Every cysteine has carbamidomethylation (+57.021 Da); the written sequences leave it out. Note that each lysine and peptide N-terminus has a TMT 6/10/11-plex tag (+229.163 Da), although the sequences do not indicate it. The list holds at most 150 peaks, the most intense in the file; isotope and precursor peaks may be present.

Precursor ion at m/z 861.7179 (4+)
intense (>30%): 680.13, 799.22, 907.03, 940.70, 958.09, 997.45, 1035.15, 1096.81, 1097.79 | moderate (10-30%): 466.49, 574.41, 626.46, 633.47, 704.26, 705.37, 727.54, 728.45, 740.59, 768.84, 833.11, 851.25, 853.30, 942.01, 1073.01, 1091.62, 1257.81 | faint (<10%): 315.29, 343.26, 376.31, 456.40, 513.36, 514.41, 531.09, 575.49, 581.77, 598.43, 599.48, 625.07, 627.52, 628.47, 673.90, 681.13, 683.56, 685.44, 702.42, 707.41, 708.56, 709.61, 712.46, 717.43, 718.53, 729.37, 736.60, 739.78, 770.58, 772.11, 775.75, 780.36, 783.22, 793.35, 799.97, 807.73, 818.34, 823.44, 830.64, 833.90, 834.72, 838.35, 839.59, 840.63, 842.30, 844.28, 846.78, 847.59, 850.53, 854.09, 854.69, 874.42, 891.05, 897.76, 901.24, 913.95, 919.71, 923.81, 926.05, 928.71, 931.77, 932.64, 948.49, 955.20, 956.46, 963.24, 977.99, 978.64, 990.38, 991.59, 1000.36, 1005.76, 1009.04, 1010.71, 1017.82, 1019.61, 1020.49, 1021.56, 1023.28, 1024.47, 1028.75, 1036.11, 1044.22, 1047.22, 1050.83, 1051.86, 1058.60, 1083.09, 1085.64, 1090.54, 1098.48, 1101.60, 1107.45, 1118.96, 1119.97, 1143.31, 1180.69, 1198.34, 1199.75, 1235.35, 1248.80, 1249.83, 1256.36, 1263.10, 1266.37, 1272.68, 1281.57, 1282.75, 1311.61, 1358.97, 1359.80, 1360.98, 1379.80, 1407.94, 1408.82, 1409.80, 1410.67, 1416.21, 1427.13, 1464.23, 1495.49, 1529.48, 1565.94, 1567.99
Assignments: 376.31 (y1), 574.41 (y3), 931.77 (y4), 466.49 (y4(2+)), 531.09 (y5(2+)), 1248.80 (y7), 768.84 (y10(2+)), 833.11 (y11(2+)), 680.13 (y14(3+)), 799.22 (y19(3+)), 343.26 (b1), 456.40 (b2), 513.36 (b3), 626.46 (b4), 727.54 (b5), 1407.94 (b13), 315.29 (a1), 704.26 (y9(2+) or b13(2+)), 514.41 (b3+i), 575.49 (y3+i), 627.52 (b4+i), 728.45 (b5+i), 1249.83 (y7+i), 1408.82 (b13+i)
Putative peptide: LLGLTPPEGGAGDRSEEEASSTEKPTK (near certain)
Modifications: only the fixed ones; Error: +0.7 ppm; From protein: Nucleolar protein 12 (NOL12, Q9UGY1); Position in protein: 120-146; Measured neutral mass: 3442.842 Da; Stretches of unproven order: P6-E8, G9-D13, R14-E16, E18-S20, S21-T22, P25-T26

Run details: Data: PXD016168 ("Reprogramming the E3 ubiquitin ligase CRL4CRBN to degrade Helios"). The sample derives from Homo sapiens. Recorded for this sample: run type: fraction series; strain: Jurkat; material: cells; health: T-cell acute lymphoblastic leukemia cell line; time: 4 hours; tmt channels: vehicle (DMSO) x3, ALV1 1 µM, ALV2 1 µM; fraction: 12. Enzyme: trypsin. Spectra were recorded on Orbitrap Fusion Lumos using CID fragmentation. Fragment masses are of low resolution, good to about 0.5 m/z.